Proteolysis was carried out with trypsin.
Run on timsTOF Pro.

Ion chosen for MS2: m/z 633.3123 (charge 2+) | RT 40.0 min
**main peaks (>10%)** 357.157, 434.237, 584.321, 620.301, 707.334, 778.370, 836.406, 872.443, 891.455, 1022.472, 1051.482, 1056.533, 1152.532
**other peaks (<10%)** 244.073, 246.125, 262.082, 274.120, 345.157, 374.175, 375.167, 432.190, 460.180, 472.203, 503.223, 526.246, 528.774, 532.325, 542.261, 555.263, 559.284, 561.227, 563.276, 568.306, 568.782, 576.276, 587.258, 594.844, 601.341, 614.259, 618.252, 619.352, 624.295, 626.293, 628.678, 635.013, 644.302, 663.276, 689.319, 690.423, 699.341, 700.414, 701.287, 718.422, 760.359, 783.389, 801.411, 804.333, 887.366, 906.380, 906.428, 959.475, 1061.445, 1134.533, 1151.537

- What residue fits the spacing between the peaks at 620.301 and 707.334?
  The match is serine (S): gap 87.033, residue mass 87.032.

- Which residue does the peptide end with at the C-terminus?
  Residue: lysine (K).

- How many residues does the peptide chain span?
  It contains 11 residues.

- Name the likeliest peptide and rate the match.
  ITC[Carbamidomethyl]LASGEWTK
How sure: 99%

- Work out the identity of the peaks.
  778.370 y7, 891.455 y8, 1051.482 y9, 707.334 y6, 1152.532 y10, 620.301 y5, 434.237 y3, 357.157 b3-H2O, 246.125 internal C[Carbamidomethyl]L-CO, 345.157 internal C[Carbamidomethyl]LA, 760.359 y7-H2O, 375.167 b3, 526.246 y9(2+), 262.082 internal TC[Carbamidomethyl], 563.276 y4, 559.284 b5, 274.120 internal C[Carbamidomethyl]L, 432.190 internal C[Carbamidomethyl]LAS, 689.319 y6-H2O, 244.073 internal TC[Carbamidomethyl]-H2O, 460.180 internal SGEW

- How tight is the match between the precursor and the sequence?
  -1.7 ppm, based on a calculated m/z of 633.3134.